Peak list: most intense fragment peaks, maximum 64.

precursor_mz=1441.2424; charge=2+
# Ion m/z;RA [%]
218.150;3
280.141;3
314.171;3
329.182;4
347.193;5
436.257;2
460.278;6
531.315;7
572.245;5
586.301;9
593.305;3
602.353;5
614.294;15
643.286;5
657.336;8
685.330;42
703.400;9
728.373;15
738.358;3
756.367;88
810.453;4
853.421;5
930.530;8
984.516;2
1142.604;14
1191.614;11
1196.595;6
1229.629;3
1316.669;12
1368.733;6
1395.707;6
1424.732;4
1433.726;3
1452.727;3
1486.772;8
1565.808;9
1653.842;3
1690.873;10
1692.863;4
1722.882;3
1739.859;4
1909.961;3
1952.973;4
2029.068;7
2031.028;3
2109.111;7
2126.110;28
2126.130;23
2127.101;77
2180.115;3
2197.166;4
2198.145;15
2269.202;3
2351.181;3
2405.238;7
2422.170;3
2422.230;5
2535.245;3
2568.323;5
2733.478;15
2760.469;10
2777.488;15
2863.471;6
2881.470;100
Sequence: LAEYHAAPPLQGFGISSPDQVTAAIEAK
Reliability: 0.99
Mods: none; Molecular formula: C130H201N33O41; Monoisotopic mass: 2880.4658 Da; Explained intensity: 69%; Bonds covered: 19 of 27; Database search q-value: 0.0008; Taxon: Enterobacter cloacae; Measured neutral mass: 2880.470 Da
Fragment ions: 218.150 -> y2, 347.193 -> y3, 460.278 -> y4, 531.315 -> y5, 602.353 -> y6, 703.400 -> y7, 930.530 -> y9, 1142.604 -> y11, 1229.629 -> y12, 1316.669 -> y13, 1486.772 -> y15, 1690.873 -> y17, 2029.068 -> y20, 2126.110 -> y21, 2197.166 -> y22, 2405.238 -> y24, 2568.323 -> y25, 314.171 -> b3, 614.294 -> b5, 685.330 -> b6, 756.367 -> b7, 853.421 -> b8, 1191.614 -> b11, 1395.707 -> b13, 1452.727 -> b14, 1565.808 -> b15, 1739.859 -> b17, 2351.181 -> b23, 2422.230 -> b24, 329.182 -> y3-H2O, 2109.111 -> y21-NH3, 2180.115 -> y22-NH3, 738.358 -> b7-H2O, 586.301 -> a5, 657.336 -> a6, 728.373 -> a7, 1424.732 -> a14, 2881.470 -> parent, 280.141 -> internal HAA, 436.257 -> internal PPLQ

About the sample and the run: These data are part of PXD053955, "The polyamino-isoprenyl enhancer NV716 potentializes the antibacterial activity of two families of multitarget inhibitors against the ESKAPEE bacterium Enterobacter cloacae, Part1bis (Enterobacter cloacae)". The origin of the sample is Enterobacter cloacae. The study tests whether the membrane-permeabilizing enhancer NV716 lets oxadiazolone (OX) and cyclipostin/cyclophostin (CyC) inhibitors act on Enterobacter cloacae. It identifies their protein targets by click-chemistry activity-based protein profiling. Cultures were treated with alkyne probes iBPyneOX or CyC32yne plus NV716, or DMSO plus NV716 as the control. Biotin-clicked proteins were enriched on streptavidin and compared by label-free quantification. Conditions of this sample: strain: ATCC 23355; material: cell lysate; extract: streptavidin enrichment of click-labelled proteins. Peptides were produced with trypsin as the protease. Instrument | Q Exactive Plus. Note that fragments of known charge are reported as if singly charged.